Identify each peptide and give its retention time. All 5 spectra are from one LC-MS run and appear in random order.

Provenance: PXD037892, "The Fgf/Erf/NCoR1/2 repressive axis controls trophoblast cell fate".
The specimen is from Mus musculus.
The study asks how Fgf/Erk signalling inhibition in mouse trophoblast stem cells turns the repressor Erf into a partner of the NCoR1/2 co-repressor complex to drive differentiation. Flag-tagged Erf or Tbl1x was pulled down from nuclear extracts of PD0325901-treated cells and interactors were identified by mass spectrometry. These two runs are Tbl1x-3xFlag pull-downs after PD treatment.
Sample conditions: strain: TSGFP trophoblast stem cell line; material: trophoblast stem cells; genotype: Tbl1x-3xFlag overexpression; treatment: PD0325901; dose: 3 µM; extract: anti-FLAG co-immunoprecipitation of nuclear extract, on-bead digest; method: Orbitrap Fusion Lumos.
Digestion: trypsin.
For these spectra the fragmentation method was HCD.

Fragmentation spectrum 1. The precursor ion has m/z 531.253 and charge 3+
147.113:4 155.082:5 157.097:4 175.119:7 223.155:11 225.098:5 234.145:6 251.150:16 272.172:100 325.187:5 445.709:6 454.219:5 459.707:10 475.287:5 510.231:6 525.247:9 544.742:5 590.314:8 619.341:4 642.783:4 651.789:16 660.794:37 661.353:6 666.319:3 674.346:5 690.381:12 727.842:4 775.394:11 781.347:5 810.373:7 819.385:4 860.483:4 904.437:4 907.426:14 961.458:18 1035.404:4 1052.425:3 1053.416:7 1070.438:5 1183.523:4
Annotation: 175.119 [y(1) +R], 272.172 [y(2) +P], 674.346 [y(6)], 727.842 [y(13)^2], 251.150 [b(2) +HL], 666.319 [b(6)], 781.347 [b(7) +N[+0.9840]], 459.707 [b(8)^2 +H], 510.231 [b(9)^2 +T], 660.794 [b(12)^2 +SVD], 544.742 [b(10)-H2O^2], 651.789 [b(12)-H2O^2], 223.155 [a(2)], 525.247 [parent-H2O^3]
Candidate: HLQTGEN[+0.9840]HTSVDPR (confidence 95%)
Recorded at 31.6 min

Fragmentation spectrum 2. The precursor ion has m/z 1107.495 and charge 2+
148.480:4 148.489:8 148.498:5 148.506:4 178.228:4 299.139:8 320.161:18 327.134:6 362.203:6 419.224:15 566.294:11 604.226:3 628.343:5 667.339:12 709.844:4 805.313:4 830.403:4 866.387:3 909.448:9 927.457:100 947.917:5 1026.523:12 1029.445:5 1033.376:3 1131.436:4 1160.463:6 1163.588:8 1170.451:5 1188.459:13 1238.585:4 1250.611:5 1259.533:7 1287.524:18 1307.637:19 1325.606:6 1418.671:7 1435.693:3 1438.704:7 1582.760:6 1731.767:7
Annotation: 362.203 [y(4)], 419.224 [y(5) +G], 566.294 [y(6) +F], 667.339 [y(7) +T], 830.403 [y(8) +Y], 927.457 [y(9) +P], 1026.523 [y(10) +V], 1163.588 [y(11) +H], 1250.611 [y(12) +S], 1307.637 [y(13) +G], 1435.693 [y(14) +Q], 1582.760 [y(15) +F], 1731.767 [y(16) +C[+45.9877]], 866.387 [y(16)^2], 947.917 [y(17)^2 +Y], 1029.445 [y(18)^2 +Y], 320.161 [b(3) +GVY], 1188.459 [b(10)], 1287.524 [b(11) +V], 909.448 [y(9)-H2O], 1418.671 [y(14)-NH3], 709.844 [y(14)-NH3^2], 1170.451 [b(10)-H2O], 1160.463 [a(10)], 1259.533 [a(11)], 299.139 [internal YY-CO], 327.134 [internal YY]
Candidate: GVYYC[+45.9877]FQGSHVPYTFGGGTK (confidence 99%)
Recorded at 164.9 min

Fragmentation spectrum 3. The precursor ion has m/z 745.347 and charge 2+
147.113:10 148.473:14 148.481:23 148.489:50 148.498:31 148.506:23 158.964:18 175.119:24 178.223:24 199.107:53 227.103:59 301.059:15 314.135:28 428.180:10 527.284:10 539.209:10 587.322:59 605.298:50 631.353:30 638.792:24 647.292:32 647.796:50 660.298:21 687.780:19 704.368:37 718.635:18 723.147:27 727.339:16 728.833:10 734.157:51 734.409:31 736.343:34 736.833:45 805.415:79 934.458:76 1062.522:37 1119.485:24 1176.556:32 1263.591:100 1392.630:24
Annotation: 175.119 [y(1) +R], 605.298 [y(6)], 704.368 [y(7) +V], 805.415 [y(8) +T], 934.458 [y(9) +E], 1062.522 [y(10) +Q], 1176.556 [y(11) +N], 1263.591 [y(12) +S], 1392.630 [y(13) +E], 227.103 [b(2) +PE], 314.135 [b(3) +S], 428.180 [b(4) +N], 539.209 [b(5)-NH3], 199.107 [a(2)], 736.343 [parent-H2O^2], 736.833 [parent-NH3^2]
Candidate: PESNQETVNSSAAR (confidence 99%)
Recorded at 27.2 min

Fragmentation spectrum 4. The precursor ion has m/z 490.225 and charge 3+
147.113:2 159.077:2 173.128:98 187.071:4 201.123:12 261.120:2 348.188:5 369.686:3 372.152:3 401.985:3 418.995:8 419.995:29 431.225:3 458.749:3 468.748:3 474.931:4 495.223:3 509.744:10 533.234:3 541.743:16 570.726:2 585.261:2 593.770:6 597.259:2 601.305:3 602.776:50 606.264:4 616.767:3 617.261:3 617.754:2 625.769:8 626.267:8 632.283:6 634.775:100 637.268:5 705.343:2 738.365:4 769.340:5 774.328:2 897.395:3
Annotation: 147.113 [y(1) +K], 348.188 [y(4) +GGS], 495.223 [y(5) +M[+15.9949]], 632.283 [y(6) +H], 769.340 [y(7) +H], 897.395 [y(8) +Q], 541.743 [y(10)^2 +GQ], 606.264 [y(11)^2 +E], 634.775 [y(12)^2 +G], 201.123 [b(2) +SI], 431.225 [y(5)-CH4SO], 705.343 [y(7)-CH4SO], 509.744 [y(10)-CH4SO^2], 533.234 [y(10)-NH3^2], 597.259 [y(11)-H2O^2], 602.776 [y(12)-CH4SO^2], 625.769 [y(12)-H2O^2], 626.267 [y(12)-NH3^2], 173.128 [a(2)], 159.077 [internal GE-CO], 187.071 [internal GE], 372.152 [internal GEGQ]
Candidate: SIGEGQQHHM[+15.9949]GGSK (confidence 99%)
Recorded at 8.1 min

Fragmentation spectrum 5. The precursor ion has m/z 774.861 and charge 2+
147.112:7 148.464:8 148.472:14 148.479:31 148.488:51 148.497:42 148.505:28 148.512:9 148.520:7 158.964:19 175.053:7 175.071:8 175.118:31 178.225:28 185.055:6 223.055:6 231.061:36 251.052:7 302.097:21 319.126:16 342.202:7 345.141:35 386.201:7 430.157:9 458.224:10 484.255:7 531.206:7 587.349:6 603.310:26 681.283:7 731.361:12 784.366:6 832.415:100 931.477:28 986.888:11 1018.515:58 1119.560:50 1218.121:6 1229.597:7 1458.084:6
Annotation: 147.112 [y(1) +K], 603.310 [y(5)], 731.361 [y(6) +Q], 832.415 [y(7) +T], 931.477 [y(8) +V], 1018.515 [y(9) +S], 1119.560 [y(10) +T], 231.061 [b(2) +DN[+0.9840]], 302.097 [b(3) +A], 430.157 [b(4) +Q], 531.206 [b(5) +T], 386.201 [y(3)-H2O], 1229.597 [y(11)-H2O]
Candidate: DN[+0.9840]AQTSVTQAQQEK (confidence 98%)
Recorded at 42.7 min